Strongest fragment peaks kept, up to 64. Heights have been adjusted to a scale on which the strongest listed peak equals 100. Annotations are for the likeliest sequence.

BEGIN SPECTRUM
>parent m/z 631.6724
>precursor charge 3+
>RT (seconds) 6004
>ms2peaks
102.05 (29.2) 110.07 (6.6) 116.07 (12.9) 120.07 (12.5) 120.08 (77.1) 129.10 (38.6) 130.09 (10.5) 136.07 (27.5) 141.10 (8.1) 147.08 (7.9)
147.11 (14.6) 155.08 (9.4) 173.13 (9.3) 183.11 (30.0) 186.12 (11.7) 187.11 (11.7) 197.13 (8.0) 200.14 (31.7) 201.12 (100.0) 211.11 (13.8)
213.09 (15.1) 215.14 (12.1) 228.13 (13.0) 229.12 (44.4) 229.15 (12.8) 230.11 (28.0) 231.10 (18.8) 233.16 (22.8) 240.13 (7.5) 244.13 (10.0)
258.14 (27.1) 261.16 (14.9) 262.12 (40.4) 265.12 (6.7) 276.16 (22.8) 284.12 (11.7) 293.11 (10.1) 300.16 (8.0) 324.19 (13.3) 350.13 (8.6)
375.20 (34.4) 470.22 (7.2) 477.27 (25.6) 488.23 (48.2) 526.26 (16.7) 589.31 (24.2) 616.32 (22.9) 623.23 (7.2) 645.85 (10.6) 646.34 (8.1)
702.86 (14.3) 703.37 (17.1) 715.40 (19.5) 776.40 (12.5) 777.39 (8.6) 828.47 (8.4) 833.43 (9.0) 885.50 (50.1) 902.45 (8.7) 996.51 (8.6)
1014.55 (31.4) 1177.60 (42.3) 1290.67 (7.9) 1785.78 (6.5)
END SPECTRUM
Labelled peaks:
y1 +K	147.11
y2 +E	276.16
y4 +PD	488.23
y5 +K	616.32
y6 +V	715.40
y7 +L	828.47
y8 +G	885.50
y9 +E	1014.55
y10 +Y	1177.60
y10++	589.31
y11 +I	1290.67
y11++	645.85
y12++ +N	702.86
y13++ +F	776.40
b2 +EV	229.12
y1-H2O	129.10
y1-NH3	130.09
y2-H2O	258.14
y4-H2O	470.22
y5-NH3++	300.16
y9-H2O	996.51
b2-H2O	211.11
b3-H2O	324.19
a1	102.05
a2	201.12
int. NI-CO	200.14
int. PD	213.09
int. NI	228.13
int. LF-CO	233.16
int. LF	261.16
int. FN	262.12
int. YE-CO	265.12
int. YE	293.11
int. YEG	350.13
int. LFN	375.20
imm F	120.08
imm Y	136.07
y12++ iso1	703.37
ID: EVLFNIYEGLVKPDEK (prob. 0.99)
Modifications: none
Elemental formula: C88H137N19O27
Monoisotopic mass: 1891.9931 Da
Protein match: ABC transporter substrate-binding protein (GXM18_26750, A0ABX6JJ88)
Residues: 76-91
Organism: Blautia producta
Neutral mass: 1891.995 Da
Order taken from the database: E1-V2, P13-D14

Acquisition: Species: Blautia producta ATCC 27340 = DSM 2950. These conditions combined YCFA or BHI medium, different pH values and supplements (yeast extract, short-chain fatty acids or LPS). Full proteomes and low-molecular-weight fractions (after acidic or basic depletion of large proteins) were analysed by bottom-up proteomics, and two conditions were also analysed by top-down proteomics. The sample was digested using trypsin. Ion dissociation was performed by HCD.